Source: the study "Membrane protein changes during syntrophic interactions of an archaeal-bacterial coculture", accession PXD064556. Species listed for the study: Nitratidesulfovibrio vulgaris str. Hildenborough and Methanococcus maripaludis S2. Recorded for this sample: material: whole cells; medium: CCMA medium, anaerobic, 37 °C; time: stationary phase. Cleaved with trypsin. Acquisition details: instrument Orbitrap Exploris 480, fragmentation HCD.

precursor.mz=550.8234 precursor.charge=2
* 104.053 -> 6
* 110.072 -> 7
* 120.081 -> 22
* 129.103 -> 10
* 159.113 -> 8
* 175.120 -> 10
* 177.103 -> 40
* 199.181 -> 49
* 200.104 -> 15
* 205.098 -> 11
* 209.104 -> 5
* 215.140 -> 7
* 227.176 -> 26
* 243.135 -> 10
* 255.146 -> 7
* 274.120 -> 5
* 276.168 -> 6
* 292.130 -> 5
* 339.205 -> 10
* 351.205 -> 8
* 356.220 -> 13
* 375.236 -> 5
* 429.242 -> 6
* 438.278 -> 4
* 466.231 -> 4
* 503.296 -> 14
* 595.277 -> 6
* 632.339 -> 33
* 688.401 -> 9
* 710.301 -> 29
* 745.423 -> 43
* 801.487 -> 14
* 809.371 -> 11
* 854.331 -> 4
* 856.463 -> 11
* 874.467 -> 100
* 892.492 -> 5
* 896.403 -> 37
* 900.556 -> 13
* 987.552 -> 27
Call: ILEIEQVTR
Confidence: 99%
Modified residues: none | Calculated mass: 1099.6237 Da | Error: +7.7 ppm | Backbone bonds with an ion: 8 of 8 | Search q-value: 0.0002 | Measured neutral mass: 1099.632 Da
Peaks accounted for: 175.120 y1; 276.168 y2; 375.236 y3; 503.296 y4; 632.339 y5; 745.423 y6; 874.467 y7; 987.552 y8; 227.176 b2; 356.220 b3; 856.463 y7-H2O; 199.181 a2; 215.140 int. LE-CO; 243.135 int. LE
Apparently also in the isolation window: GFSVDEDGFK (2+), giving 205.098 b2; 292.130 b3; 351.205 y3; 466.231 y4; 595.277 y5; 710.301 y6; 809.371 y7; 896.403 y8